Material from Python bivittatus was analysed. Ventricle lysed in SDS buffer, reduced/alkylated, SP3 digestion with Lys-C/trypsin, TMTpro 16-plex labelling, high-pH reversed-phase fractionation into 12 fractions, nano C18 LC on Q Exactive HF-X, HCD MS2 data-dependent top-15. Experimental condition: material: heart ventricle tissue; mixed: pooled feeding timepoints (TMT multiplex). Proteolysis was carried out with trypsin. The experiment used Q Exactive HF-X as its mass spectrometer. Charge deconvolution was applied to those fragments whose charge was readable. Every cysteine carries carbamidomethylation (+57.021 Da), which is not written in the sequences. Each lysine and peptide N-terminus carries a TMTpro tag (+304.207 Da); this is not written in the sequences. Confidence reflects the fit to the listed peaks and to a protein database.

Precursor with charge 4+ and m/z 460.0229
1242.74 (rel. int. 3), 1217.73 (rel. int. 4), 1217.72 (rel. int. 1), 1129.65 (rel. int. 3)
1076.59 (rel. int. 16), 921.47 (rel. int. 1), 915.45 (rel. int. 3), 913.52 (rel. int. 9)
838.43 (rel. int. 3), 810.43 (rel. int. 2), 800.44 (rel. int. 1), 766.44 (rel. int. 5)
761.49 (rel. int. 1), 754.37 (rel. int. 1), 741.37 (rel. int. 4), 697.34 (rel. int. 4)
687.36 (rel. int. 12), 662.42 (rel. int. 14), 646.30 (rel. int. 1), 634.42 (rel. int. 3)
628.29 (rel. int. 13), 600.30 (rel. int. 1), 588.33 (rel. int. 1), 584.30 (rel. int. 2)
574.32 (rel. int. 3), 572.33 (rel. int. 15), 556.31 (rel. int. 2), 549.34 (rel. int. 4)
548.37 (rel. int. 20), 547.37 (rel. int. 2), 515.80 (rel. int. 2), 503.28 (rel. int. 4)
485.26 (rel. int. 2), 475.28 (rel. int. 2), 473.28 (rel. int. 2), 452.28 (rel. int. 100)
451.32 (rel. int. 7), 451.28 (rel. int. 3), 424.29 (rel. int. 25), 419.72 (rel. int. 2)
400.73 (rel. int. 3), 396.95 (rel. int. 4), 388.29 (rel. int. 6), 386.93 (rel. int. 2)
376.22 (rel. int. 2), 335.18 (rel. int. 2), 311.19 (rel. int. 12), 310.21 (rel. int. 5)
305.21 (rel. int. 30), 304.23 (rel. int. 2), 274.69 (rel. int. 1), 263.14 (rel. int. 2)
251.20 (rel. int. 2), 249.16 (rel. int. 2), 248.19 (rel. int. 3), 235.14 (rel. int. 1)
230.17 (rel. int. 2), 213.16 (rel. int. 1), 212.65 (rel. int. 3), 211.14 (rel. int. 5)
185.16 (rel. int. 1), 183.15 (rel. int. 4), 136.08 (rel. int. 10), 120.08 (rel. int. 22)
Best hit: FPLVYILDPK and an aluminium ion in place of three protons (+23.958 Da), position not fixed by the fragments
Reliability: very likely
Taxon: Python bivittatus
What each peak is: {"451.32": "y1", "548.37": "y2", "274.69": "y2^2", "687.36": "y3", "800.44": "y4", "400.73": "y4^2", "913.52": "y5", "1076.59": "y6", "588.33": "y7^2", "452.28": "b1", "549.34": "b2", "662.42": "b3", "761.49": "b4", "335.18": "y3-H2O^2", "424.29": "a1", "634.42": "a3", "183.15": "internal PL-CO", "185.16": "internal LV-CO", "211.14": "internal PL", "213.16": "internal LV", "235.14": "internal VY-CO", "263.14": "internal VY", "310.21": "internal PLV", "376.22": "internal LVY", "473.28": "internal PLVY", "120.08": "Imm-F", "136.08": "Imm-Y", "305.21": "intact tag"}